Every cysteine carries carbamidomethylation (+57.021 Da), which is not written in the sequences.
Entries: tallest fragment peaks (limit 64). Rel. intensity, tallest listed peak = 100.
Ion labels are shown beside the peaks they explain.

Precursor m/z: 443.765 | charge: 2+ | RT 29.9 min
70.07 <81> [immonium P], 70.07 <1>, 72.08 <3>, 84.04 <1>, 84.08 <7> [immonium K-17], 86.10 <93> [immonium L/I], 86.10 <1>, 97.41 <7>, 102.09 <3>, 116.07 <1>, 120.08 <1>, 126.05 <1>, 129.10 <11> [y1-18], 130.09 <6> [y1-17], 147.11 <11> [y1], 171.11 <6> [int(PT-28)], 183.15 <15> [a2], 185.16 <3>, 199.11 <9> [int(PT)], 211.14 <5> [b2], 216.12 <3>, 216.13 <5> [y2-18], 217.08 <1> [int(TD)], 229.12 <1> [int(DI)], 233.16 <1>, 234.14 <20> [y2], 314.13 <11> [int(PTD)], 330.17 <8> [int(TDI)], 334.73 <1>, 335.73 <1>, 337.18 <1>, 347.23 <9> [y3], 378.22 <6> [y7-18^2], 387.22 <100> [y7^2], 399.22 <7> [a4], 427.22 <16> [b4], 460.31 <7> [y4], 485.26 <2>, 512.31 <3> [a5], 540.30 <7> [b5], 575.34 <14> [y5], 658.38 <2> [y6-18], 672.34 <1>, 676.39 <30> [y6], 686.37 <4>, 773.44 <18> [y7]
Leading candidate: LPTDIISK
Conf.: 0.50
Runners-up: LPTDILSK 0.50
The sequence fits with Ile and with Leu.

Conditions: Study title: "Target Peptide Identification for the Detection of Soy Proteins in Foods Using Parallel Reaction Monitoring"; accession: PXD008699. Species of origin: Glycine max. Recorded for this sample: material: seed (soy ingredient); extract: Tris-HCl urea DTT PVPP buffer, tryptic digest. Digestion was done with trypsin. Measured on Q Exactive (HCD).